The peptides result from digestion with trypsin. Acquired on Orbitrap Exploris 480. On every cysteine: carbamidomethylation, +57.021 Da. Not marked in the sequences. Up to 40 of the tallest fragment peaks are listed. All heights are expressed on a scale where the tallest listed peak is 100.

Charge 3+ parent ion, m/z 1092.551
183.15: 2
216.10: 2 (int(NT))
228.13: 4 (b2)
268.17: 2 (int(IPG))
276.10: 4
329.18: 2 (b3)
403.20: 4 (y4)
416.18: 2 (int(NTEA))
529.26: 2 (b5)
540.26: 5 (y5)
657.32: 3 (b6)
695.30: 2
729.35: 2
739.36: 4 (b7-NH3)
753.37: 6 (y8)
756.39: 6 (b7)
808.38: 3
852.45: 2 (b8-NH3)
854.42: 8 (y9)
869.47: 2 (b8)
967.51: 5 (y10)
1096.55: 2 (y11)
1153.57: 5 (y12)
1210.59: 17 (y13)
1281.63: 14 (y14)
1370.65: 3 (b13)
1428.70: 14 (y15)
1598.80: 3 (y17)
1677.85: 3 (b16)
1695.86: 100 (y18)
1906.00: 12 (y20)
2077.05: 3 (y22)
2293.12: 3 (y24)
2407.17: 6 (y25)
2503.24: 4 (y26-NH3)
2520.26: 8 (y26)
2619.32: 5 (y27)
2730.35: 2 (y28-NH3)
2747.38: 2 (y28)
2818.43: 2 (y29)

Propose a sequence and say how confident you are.
INTEAQVLNTDGNPIPGLFAGGEITGGVHGGNR
Estimated confidence: very strong